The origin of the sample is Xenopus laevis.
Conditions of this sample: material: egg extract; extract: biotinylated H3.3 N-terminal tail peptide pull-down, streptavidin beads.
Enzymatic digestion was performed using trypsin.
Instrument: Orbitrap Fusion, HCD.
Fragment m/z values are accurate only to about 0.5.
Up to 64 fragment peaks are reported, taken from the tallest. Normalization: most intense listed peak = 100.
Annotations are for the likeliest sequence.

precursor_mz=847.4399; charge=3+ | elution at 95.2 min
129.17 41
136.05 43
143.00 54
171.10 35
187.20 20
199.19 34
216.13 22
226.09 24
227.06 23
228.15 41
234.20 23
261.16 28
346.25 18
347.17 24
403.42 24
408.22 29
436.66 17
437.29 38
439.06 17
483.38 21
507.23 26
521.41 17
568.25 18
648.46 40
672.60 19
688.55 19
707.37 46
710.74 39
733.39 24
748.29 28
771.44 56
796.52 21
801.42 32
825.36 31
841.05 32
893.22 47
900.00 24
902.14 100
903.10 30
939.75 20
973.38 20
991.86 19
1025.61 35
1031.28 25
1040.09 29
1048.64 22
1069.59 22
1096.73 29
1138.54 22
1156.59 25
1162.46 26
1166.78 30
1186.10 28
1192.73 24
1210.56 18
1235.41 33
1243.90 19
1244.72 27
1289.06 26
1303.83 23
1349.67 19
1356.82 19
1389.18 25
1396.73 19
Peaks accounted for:
261.16	y2 +NK
408.22	y3 +F
507.23	y4 +V
707.37	y6 +SL
1349.67	y12
796.52	y14(2+) +NK
902.14	y16(2+) +PN
1040.09	y18(2+) +YI
1235.41	y22(2+)
171.10	b2 +AV
228.15	b3 +G
129.17	y1-18
143.00	a2
347.17	a4
136.05	Y immonium
Best match: AVGFSYIPNNKDEDGLISLVFNK
Conf.: very strong
PTMs: none
Matched intensity: 31%
Cleavages seen: 11 of 22
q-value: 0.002
Taxon: Xenopus laevis
Order not shown by the fragments: F4-S5, Y6-I7, P8-N9, N10-K11, D12-I17, S18-L19, N22-K23